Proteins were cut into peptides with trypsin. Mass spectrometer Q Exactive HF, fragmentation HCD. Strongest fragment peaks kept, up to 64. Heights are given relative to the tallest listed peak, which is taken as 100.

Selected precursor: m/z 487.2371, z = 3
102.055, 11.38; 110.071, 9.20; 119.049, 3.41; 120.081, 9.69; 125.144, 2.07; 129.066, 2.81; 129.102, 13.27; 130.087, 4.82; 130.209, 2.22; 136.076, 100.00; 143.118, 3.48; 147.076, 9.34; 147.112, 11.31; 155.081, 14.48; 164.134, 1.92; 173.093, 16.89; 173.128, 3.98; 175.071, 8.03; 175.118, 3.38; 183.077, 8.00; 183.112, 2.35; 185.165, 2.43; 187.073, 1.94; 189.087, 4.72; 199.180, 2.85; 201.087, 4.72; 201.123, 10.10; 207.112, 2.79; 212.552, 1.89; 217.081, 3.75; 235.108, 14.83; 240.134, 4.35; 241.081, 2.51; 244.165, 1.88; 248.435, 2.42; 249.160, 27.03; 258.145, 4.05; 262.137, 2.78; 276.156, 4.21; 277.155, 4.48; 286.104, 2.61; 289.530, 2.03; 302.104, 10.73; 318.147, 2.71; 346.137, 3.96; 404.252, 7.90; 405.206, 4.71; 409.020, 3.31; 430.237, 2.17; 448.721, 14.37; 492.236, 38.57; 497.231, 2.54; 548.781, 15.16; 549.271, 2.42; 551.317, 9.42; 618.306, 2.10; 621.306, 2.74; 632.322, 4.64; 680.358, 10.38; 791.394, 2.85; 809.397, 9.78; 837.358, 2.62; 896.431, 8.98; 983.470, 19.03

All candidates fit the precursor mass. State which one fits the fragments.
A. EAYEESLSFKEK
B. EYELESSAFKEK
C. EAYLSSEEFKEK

EAYLSSEEFKEK, labeled C. Matched b and y ions by option: 6 for A, 4 for B and 13 for C.

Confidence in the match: 0.99
Peak assignments: immonium Y 136.076, y8(2+) 492.236, int. YL-CO 249.160, y8 983.470, a2 173.093, y9(2+) 548.781, int. AY 235.108, y7(2+) 448.721, y1-H2O 129.102, a1 102.055, y1 147.112, y5 680.358, int. LS 201.123, y6 809.397, immonium F 120.081, y4 551.317, int. SS-CO 147.076, y7 896.431, int. SS 175.071, b2-H2O 183.077, y3 404.252, y1-NH3 130.087, int. SE-CO 189.087, b2 201.087, y6(2+) 405.206, int. YL 277.155, y2 276.156, y2-H2O 258.145, int. LS-CO 173.128, b3-H2O 346.137, int. SE 217.081, y6-H2O 791.394, int. AY-CO 207.112, y10-H2O(2+) 621.306, int. LS-H2O 183.112